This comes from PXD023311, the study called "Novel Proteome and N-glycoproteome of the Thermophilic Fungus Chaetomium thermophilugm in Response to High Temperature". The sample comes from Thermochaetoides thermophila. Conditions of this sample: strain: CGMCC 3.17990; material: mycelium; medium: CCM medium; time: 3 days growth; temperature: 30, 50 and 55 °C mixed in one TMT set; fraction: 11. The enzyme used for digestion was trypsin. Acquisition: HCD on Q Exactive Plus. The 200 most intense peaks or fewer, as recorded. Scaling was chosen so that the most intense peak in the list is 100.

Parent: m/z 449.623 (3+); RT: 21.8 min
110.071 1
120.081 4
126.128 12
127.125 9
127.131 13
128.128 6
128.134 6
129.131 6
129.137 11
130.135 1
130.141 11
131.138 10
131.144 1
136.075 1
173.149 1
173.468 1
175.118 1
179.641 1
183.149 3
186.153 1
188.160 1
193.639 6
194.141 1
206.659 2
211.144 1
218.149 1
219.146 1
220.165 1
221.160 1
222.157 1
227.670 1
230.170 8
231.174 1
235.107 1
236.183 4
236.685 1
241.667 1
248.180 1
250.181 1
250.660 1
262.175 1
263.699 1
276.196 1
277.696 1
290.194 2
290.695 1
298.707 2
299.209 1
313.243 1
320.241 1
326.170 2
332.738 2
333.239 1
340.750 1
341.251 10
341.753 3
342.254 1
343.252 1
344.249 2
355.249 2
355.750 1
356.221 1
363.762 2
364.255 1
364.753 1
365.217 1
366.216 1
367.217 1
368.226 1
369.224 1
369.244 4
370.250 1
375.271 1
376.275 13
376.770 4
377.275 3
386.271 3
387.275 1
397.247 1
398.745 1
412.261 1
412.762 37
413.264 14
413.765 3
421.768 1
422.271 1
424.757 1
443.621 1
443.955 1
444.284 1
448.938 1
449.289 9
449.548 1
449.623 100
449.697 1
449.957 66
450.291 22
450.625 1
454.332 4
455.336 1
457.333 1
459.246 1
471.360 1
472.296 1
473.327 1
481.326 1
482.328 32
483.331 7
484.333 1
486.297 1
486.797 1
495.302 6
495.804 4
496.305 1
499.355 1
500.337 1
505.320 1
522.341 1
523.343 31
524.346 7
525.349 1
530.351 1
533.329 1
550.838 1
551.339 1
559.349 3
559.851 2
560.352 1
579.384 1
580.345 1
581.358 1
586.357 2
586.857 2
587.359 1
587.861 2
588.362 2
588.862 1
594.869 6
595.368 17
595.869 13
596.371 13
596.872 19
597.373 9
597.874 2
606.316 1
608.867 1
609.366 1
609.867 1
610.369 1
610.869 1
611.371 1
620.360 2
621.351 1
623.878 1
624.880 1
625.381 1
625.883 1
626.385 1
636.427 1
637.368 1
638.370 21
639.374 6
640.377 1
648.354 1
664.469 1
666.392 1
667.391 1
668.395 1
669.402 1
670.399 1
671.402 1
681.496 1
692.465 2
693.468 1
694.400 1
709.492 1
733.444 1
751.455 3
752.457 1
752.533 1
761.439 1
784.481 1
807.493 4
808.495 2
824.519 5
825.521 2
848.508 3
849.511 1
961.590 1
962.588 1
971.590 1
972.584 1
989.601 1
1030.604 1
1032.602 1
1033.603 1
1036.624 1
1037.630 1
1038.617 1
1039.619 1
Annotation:
449.62,prec+++
449.96,prec+++ M+1
412.76,b(5)++
482.33,b(2)-NH3
523.34,y(2)
450.29,prec+++ M+2
638.37,y(3)
413.26,b(5)++ M+1
376.28,y(1)
127.13,reporter ion
126.13,reporter ion
130.14,reporter ion
129.14,reporter ion
131.14,reporter ion
127.13,reporter ion
230.17,tag ion
524.35,y(2) M+1
483.33,b(2)-NH3 M+1
128.13,reporter ion
639.37,y(3) M+1
128.13,reporter ion
193.64,b(1)++
129.13,reporter ion
824.52,b(5)
120.08,immonium F
807.49,b(5)-NH3
848.51,y(5)
377.28,y(1) M+1
751.46,y(4)
413.77,b(5)++ M+2
386.27,b(1)
183.15,LP-CO internal
326.17,PID internal
298.71,b(3)++
355.25,b(4)++
825.52,b(5) M+1
808.50,b(5)-NH3 M+1
620.36,y(3)-H2O
290.19,b(3)-NH3++
692.47,b(4)-NH3
250.18,b(2)++
849.51,y(5) M+1
486.30,b(6)++
450.63,prec+++ M+3
752.46,y(4) M+1
640.38,y(3) M+2
709.49,b(4)
194.14,b(1)++ M+1
424.76,y(5)++
681.50,a(4)
262.18,y(2)++
499.36,b(2)
525.35,y(2) M+2
299.21,b(3)++ M+1
579.38,b(3)-NH3
130.14,reporter ion
211.14,LP internal
961.59,y(6)
290.70,b(3)-NH3++ M+1
443.62,prec-H2O+++
484.33,b(2)-NH3 M+2
471.36,a(2)
971.59,b(6)
486.80,b(6)++ M+1
693.47,b(4)-NH3 M+1
355.75,b(4)++ M+1
443.96,prec-H2O+++ M+1
231.17,tag ion M+1
241.67,b(2)-NH3++
131.14,reporter ion
962.59,y(6) M+1
472.30,y(6)-H2O++
387.28,b(1) M+1
733.44,y(4)-H2O
Possible identities:
  [TMT6plex]-RLPIDFK[TMT6plex]: 0.99
Mods: a TMT 6/10/11-plex tag on the N-terminus and a TMT 6/10/11-plex tag on K7
Explained intensity: 71%
Cleavages seen: 6 of 6
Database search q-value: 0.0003
Protein match: Proteasome subunit beta (CTHT_0065060, G0SG52)
Order not shown by the fragments: none